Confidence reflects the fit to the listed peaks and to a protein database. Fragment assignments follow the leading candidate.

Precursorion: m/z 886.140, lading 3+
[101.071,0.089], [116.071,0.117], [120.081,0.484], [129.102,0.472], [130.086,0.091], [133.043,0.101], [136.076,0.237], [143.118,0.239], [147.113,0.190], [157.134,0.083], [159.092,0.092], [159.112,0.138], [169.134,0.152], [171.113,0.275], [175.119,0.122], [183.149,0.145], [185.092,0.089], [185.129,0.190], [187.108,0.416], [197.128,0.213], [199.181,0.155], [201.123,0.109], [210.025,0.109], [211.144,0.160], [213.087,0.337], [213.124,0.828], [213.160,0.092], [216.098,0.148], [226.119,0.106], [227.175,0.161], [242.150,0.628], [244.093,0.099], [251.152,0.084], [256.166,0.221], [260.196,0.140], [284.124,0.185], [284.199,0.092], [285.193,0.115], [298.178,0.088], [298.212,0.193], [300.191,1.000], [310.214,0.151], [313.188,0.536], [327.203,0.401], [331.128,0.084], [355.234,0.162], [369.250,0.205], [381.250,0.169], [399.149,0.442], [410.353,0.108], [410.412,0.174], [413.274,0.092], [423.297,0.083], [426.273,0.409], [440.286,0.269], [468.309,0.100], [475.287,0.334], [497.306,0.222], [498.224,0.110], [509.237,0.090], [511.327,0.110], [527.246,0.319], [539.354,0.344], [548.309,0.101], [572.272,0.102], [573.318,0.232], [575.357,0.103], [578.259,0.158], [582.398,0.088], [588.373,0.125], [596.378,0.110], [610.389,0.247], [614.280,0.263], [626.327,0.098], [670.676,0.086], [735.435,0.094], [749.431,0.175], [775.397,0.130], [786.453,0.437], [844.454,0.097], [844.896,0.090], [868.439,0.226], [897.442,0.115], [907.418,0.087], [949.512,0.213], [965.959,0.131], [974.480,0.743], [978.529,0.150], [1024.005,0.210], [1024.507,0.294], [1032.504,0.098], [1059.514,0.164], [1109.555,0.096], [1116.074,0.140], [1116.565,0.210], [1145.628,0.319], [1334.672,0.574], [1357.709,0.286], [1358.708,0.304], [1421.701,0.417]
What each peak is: 147.113 y1 +K | 260.196 y2 +I | 475.287 y4 +SQ | 588.373 y5 +L | 735.435 y6 +F | 978.529 y8 +NE | 1109.555 y9 +M | 1334.672 y11 +PQ | 1421.701 y12 +S | 775.397 y13++ +K | 868.439 y15++ +AD | 974.480 y17++ +PD | 1024.005 y18++ +V | 1059.514 y19++ +A | 1116.074 y20++ +L | 171.113 b2 +AV | 242.150 b3 +A | 313.188 b4 +A | 426.273 b5 +L | 539.354 b6 +L | 610.389 b7 +A | 129.102 y1-H2O | 130.086 y1-NH3 | 965.959 y17-NH3++ | 143.118 a2 | 285.193 a4 | 582.398 a7 | 256.166 internal-AAL | 284.124 internal-PDA | 298.212 internal-ALL | 355.234 internal-VAAL | 369.250 internal-AALL | 381.250 internal-LAVP | 399.149 internal-PDAD | 527.246 internal-PDADK | 614.280 internal-PDADKS | 101.071 Imm-Q | 120.081 Imm-F | 1024.507 y18++ M+1
Rank 1: AVAALLAVPDADKSPQMNEFLSQIK
Confidence: almost certain, 99%
PTMs: none; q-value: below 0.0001; Observed mass: 2655.398 Da

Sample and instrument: The sample was sourced from Dreissena rostriformis bugensis. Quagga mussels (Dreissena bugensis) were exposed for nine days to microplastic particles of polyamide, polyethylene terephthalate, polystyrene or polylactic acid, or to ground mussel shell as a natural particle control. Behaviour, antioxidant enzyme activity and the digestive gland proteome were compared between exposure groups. Sample conditions: material: digestive gland. The protein sample was treated with trypsin for digestion. Instrument of acquisition: Q Exactive HF-X.